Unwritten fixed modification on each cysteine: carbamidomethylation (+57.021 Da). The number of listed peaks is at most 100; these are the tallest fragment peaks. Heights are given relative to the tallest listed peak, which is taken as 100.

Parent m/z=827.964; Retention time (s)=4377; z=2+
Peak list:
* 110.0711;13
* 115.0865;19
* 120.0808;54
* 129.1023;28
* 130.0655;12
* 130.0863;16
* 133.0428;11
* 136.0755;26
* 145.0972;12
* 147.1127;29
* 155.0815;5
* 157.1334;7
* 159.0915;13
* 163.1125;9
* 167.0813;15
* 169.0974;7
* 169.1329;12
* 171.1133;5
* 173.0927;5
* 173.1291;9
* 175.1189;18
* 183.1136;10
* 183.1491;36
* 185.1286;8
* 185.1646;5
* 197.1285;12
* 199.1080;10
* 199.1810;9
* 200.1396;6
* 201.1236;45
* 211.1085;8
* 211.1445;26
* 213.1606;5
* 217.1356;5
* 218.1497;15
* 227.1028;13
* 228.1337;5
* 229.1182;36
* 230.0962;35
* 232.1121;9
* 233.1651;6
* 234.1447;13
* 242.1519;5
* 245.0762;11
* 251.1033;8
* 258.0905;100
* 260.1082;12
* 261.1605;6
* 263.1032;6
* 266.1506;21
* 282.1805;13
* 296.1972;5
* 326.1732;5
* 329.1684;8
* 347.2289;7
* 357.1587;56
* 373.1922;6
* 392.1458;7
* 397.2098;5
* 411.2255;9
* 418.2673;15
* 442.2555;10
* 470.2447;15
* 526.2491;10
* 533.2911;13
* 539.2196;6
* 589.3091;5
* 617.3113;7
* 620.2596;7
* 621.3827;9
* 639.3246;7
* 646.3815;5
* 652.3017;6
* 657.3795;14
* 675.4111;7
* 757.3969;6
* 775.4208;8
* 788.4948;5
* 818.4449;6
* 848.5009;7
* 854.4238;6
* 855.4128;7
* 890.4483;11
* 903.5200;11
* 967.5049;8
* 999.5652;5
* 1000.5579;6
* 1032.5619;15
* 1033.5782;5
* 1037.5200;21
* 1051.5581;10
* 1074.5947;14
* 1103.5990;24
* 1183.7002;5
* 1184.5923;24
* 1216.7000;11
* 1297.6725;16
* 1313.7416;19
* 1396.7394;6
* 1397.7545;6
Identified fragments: 147.11 is y1 +K; 234.14 is y2 +S; 347.23 is y3 +L; 675.41 is y6 +TNI; 788.49 is y7 +I; 903.52 is y8 +D; 1032.56 is y9 +E; 1103.60 is y10 +A; 1216.70 is y11 +L; 1313.74 is y12 +P; 657.38 is y12 2+; 229.12 is b2 +EV; 129.10 is y1-H2O; 130.09 is y1-NH3; 211.11 is b2-H2O; 201.12 is a2
Plausible peptides:
#1 EVLPLAEDITNILSK 0.99
Calculated mass: 1653.9189 Da | Matched intensity: 22% | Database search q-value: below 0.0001

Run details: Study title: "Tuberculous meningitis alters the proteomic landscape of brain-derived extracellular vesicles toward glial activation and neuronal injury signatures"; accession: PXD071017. Sample species: Oryctolagus cuniculus. For digestion, trypsin was used. The instrument in this experiment was Orbitrap Exploris 240.